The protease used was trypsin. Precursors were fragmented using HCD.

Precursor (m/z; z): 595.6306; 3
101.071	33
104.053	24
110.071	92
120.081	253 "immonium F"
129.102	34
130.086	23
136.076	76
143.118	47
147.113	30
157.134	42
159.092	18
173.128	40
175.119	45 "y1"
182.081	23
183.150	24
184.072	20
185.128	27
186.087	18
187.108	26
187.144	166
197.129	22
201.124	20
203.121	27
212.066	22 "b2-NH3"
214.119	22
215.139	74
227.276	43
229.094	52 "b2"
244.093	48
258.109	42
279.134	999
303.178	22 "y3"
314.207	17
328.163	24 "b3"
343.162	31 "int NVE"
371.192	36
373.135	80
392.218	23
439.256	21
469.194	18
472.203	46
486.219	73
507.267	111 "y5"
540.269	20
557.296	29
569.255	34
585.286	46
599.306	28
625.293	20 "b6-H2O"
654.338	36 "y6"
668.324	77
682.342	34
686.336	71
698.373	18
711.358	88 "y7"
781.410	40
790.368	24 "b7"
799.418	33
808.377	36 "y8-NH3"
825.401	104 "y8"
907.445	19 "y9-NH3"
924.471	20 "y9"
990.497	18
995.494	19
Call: NNVESVFAVNGFGFAGR
Probability: 0.99
Calculated monoisotopic mass: 1783.8642 Da
Precursor error: +3.2 ppm
Intensity explained: 24%
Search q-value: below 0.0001
Order not shown by the fragments: E4-F7, G13-F14, A15-G16